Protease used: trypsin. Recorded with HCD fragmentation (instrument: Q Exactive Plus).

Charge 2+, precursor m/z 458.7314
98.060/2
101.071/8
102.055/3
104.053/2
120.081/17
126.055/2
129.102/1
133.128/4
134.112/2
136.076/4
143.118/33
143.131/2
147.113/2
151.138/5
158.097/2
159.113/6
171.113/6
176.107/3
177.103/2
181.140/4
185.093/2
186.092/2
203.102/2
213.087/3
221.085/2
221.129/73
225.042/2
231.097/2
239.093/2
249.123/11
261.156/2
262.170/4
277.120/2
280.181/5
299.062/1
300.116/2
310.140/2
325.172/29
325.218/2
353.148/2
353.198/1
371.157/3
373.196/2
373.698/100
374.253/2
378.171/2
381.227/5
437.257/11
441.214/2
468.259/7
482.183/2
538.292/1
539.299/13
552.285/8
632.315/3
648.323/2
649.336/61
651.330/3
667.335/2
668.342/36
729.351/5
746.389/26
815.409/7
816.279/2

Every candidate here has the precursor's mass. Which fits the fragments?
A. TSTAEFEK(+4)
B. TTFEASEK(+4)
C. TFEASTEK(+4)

Answer: C

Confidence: 99%
Peak identities: Imm-E at 102.055; Imm-F at 120.081; y(1)-H2O at 133.128; y(1)-NH3 at 134.112; y(1) at 151.138; a(2) at 221.129; b(2) at 249.123; y(2)-H2O at 262.170; y(2) at 280.181; b(3) at 378.171; y(3) at 381.227; y(4) at 468.259; y(5) at 539.299; y(6) at 668.342; y(7) at 815.409